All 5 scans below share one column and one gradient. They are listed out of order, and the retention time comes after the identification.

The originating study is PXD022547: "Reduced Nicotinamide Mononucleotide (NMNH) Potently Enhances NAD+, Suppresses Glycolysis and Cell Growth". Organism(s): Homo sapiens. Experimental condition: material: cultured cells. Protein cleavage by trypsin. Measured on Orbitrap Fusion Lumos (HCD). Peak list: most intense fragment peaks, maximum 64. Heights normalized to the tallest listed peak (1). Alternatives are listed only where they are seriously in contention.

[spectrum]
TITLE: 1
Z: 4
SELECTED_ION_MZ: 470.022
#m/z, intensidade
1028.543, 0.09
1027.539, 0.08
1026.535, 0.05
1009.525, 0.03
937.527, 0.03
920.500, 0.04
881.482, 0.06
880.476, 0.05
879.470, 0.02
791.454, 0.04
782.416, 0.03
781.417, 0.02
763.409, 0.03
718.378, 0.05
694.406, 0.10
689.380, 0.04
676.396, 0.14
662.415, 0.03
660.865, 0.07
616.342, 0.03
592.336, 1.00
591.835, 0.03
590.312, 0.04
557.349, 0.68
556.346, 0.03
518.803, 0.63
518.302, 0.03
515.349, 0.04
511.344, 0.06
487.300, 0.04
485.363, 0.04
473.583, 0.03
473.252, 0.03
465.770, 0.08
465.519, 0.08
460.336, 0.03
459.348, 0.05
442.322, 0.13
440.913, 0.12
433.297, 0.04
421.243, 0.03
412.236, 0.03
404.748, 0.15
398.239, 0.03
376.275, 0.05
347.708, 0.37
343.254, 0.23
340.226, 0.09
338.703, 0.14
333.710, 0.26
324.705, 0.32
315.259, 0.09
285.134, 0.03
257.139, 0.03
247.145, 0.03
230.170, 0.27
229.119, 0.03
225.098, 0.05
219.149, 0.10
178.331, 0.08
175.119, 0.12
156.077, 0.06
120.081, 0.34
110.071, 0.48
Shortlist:
1. (tmt)-LVN(deam)HFVEEFK(tmt)R 0.99
Fragment matches: 110.071 is immonium H; 120.081 is immonium F; 175.119 is y1; 219.149 is int FV-CO; 229.119 is int VE; 230.170 is intact tag; 247.145 is int FV; 257.139 is int HF-CO; 285.134 is int HF; 315.259 is a1; 338.703 is b4-H2O++; 340.226 is y3++; 343.254 is b1; 347.708 is b4++; 404.748 is y4++; 412.236 is b5-H2O++; 421.243 is b5++; 440.913 is y8+++; 442.322 is b2; 465.519 is precursor-H2O++++; 465.770 is precursor-NH3++++; 515.349 is y2-NH3; 518.803 is y6++; 557.349 is b3; 592.336 is y7++; 660.865 is y8++; 662.415 is y3-NH3; 676.396 is b4-H2O; 694.406 is b4; 718.378 is y9++; 791.454 is y4-NH3; 920.500 is y5-NH3; 937.527 is y5
tR = 56.8 min

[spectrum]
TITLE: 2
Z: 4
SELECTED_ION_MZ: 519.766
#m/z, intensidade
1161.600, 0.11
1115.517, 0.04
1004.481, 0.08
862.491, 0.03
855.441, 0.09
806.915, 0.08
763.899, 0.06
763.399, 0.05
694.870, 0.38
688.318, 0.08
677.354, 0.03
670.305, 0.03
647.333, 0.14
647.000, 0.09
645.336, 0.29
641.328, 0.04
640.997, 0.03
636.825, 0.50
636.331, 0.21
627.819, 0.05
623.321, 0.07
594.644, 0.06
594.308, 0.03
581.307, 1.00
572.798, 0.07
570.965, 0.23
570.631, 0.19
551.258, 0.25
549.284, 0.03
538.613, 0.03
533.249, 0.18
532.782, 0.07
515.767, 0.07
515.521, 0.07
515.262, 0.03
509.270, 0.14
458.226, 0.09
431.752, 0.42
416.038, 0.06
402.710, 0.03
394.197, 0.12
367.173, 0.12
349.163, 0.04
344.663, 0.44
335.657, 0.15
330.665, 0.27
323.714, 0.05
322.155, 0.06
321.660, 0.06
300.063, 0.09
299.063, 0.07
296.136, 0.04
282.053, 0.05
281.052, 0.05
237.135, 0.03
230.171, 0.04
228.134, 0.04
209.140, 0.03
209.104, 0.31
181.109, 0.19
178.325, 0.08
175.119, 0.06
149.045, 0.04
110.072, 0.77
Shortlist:
1. HASAPSHVQPSDSEK(tmt)NR 0.99
Fragment matches: 110.072 is immonium H; 175.119 is y1; 181.109 is a2; 209.104 is b2; 209.140 is int HV-CO; 228.134 is int VQ; 230.171 is intact tag; 237.135 is int HV; 296.136 is b3; 323.714 is y3++; 335.657 is b7-H2O++; 344.663 is b7++; 349.163 is b4-H2O; 367.173 is b4; 394.197 is b8++; 431.752 is y5++; 458.226 is b9++; 509.270 is y11+++; 515.262 is precursor-H2O++++; 532.782 is y7++; 533.249 is b6-H2O; 551.258 is b6; 570.631 is y13+++; 570.965 is y13+++ iso1; 572.798 is y8-NH3++; 581.307 is y8++; 594.308 is y14+++; 594.644 is y14+++ iso1; 623.321 is y15+++; 636.331 is y9-H2O++; 636.825 is y9-NH3++; 645.336 is y9++; 647.000 is y16+++; 647.333 is y16+++ iso1; 670.305 is b7-H2O; 688.318 is b7; 694.870 is y10++; 763.399 is y11++; 763.899 is y11++ iso1; 806.915 is y12++; 855.441 is y13++; 862.491 is y5; 1161.600 is y8
tR = 17.1 min

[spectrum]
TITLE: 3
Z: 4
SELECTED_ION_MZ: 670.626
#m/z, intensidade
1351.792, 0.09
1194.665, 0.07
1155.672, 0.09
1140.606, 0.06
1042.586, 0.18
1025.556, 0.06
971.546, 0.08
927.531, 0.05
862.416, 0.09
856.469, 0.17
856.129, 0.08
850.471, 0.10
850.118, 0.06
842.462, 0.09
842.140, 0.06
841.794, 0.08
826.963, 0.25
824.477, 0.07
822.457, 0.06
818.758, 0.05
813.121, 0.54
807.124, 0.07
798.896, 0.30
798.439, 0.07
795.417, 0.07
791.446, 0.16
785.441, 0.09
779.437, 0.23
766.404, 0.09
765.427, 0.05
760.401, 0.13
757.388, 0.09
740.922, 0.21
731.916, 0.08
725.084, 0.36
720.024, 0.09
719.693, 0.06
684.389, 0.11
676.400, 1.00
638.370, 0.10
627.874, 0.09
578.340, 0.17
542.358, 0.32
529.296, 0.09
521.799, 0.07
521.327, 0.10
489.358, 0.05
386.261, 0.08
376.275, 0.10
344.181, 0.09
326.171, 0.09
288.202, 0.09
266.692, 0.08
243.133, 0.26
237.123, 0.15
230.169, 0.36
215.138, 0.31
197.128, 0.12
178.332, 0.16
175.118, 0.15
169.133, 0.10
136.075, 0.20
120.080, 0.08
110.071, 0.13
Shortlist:
1. LETYYK(tmt)ATEPVIAFYEK(tmt)R 0.99
Fragment matches: 120.080 is immonium F; 136.075 is immonium Y; 169.133 is int PV-CO; 175.118 is y1; 197.128 is int PV; 215.138 is a2; 230.169 is intact tag; 243.133 is b2; 266.692 is y2++; 326.171 is b3-H2O; 344.181 is b3; 521.327 is int YK(tmt); 521.799 is y6++; 578.340 is y7++; 627.874 is y8++; 676.400 is y9++; 684.389 is int YYK(tmt); 725.084 is y14+++; 731.916 is y10-H2O++; 740.922 is y10++; 779.437 is y15+++; 785.441 is int TYYK(tmt); 791.446 is y11++; 813.121 is y16+++; 824.477 is y4; 826.963 is y12++; 856.129 is y17+++; 856.469 is y17+++ iso1; 971.546 is y5; 1025.556 is y6-NH3; 1042.586 is y6; 1155.672 is y7; 1351.792 is y9
tR = 63.4 min

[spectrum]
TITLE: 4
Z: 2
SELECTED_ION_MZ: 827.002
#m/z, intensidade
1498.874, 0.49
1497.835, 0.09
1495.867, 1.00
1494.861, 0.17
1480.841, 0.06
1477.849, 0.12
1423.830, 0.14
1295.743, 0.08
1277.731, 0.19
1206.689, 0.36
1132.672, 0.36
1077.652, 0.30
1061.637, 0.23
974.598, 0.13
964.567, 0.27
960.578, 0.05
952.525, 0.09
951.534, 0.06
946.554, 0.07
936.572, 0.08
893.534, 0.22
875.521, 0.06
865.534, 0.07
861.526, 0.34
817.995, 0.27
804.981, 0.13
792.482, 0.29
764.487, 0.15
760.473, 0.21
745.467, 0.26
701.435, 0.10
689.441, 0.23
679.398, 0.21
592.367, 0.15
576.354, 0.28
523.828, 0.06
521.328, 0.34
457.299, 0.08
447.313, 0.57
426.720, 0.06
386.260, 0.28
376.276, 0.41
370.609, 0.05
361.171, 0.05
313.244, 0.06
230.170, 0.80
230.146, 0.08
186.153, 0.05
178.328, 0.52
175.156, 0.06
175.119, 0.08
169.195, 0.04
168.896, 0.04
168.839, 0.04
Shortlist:
1. YK(tmt)ASITALEAK(tmt) 0.99
Fragment matches: 230.170 is intact tag; 376.276 is y1; 447.313 is y2; 521.328 is b2; 576.354 is y3; 592.367 is b3; 679.398 is b4; 689.441 is y4; 745.467 is y10++; 760.473 is y5; 764.487 is a5; 792.482 is b5; 817.995 is precursor-H2O++; 861.526 is y6; 865.534 is a6; 875.521 is b6-H2O; 893.534 is b6; 936.572 is a7; 946.554 is b7-H2O; 964.567 is b7; 974.598 is y7; 1061.637 is y8; 1077.652 is b8; 1132.672 is y9; 1206.689 is b9; 1277.731 is b10
tR = 41.3 min

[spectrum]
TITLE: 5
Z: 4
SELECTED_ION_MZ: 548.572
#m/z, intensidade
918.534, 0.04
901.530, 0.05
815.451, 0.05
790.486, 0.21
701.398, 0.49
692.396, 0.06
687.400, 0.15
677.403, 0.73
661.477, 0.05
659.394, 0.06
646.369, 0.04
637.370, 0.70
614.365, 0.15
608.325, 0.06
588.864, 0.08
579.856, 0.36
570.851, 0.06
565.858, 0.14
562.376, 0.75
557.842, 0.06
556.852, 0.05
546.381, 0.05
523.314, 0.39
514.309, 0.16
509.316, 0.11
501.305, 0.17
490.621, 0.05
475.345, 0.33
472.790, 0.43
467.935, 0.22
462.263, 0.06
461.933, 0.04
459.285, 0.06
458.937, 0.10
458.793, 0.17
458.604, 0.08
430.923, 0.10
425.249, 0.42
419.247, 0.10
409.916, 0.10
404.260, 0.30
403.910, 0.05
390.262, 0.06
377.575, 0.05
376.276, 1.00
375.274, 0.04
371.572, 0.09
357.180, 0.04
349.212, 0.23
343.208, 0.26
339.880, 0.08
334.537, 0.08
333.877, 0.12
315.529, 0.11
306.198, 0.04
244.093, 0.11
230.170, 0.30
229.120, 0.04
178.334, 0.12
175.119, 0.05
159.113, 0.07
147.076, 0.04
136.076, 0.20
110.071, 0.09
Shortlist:
1. (tmt)-GYK(tmt)HTLN(deam)QIDSVK(tmt) 0.98
Fragment matches: 110.071 is immonium H; 136.076 is immonium Y; 229.120 is int LN(deam); 230.170 is intact tag; 244.093 is int N(deam)Q; 315.529 is b4+++; 349.212 is b5+++; 357.180 is int LN(deam)Q; 376.276 is y1; 404.260 is b3++; 425.249 is b7+++; 462.263 is y10+++; 467.935 is b8+++; 472.790 is b4++; 475.345 is y2; 514.309 is b5-H2O++; 523.314 is b5++; 562.376 is y3; 570.851 is b6-H2O++; 579.856 is b6++; 637.370 is b7++; 659.394 is y4-H2O; 677.403 is y4; 692.396 is b8-H2O++; 701.398 is b8++; 790.486 is y5; 815.451 is b10++
tR = 43.5 min